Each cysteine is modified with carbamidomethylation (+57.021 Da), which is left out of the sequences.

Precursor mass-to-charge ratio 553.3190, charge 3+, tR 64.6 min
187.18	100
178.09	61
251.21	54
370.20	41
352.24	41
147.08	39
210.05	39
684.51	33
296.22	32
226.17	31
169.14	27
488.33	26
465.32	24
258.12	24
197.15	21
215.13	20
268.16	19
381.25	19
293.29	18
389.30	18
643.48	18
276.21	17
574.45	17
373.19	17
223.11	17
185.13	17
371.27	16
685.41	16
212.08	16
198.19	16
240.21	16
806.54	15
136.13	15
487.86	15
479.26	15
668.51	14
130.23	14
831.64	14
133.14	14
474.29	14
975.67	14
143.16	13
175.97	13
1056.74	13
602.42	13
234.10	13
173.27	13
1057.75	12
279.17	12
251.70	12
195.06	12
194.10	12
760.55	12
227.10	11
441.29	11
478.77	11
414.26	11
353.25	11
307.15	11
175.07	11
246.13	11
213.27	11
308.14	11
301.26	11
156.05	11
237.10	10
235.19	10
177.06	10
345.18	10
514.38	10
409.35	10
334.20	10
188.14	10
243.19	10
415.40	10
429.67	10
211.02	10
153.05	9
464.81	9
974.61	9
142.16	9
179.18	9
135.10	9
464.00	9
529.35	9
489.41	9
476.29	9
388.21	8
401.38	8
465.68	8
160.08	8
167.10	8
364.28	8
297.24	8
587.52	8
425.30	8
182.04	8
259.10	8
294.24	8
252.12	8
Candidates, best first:
#1 TIHLHPQFPVVIEK | very high
Mods: none; Chemical formula: C79H124N20O19; Monoisotopic mass: 1656.9352 Da; Bond coverage: 11 of 13; Precursor neutral mass: 1656.935 Da; Termini: one end was not made by the enzyme
What each peak is:
- a2, 187.18
- b3, 352.24
- y1, 147.08
- y6, 684.51
- y4, 488.33
- b4, 465.32
- b2-H2O, 197.15
- b2, 215.13
- y3, 389.30
- y2, 276.21
- y6 iso1, 685.41
- b8²⁺, 487.86
- y9, 1056.74
- b5, 602.42
- b7²⁺, 414.26
- b3 iso1, 353.25
- b3-H2O, 334.20
- b8, 974.61
- y4 iso1, 489.41
- y5, 587.52

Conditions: The digestion used trypsin. Fragmentation used: HCD. Fragment masses are of low resolution, good to about 0.5 m/z.